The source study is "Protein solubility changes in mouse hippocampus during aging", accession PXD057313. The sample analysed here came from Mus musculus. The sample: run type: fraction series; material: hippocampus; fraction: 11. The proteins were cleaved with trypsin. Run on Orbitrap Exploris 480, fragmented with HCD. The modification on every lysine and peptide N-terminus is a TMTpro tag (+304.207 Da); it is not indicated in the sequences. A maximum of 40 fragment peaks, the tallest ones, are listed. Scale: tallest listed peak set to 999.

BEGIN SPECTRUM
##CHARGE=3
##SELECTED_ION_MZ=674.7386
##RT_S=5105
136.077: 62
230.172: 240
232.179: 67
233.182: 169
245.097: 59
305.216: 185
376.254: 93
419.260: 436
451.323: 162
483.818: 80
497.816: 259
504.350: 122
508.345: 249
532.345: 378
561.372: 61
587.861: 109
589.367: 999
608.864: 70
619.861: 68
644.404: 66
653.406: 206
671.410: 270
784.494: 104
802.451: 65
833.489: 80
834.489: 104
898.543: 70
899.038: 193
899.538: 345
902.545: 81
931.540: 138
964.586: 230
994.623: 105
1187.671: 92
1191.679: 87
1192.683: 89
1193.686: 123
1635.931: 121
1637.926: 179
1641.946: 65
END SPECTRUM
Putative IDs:
1. GKAEPM(+15.99)IYGK, near certain
Chemical formula: C73[13C]21H155N15[15N]6O24S; Calculated mass: 2021.1801 Da; Matched intensity: 28%; From protein: G protein-regulated inducer of neurite outgrowth 1 (Gprin1, Q3UNH4); Stretches of unproven order: G1-E4, P5-M6
Peak annotations: 671.410 = y3 | 497.816 = b4²⁺ | 508.345 = y2 | 964.586 = y6-CH4SO | 653.406 = prec-CH4SO³⁺ | 305.216 = whole tag | 451.323 = y1 | 994.623 = b4 | 784.494 = y4 | 619.861 = b6²⁺ | 136.077 = Imm-Y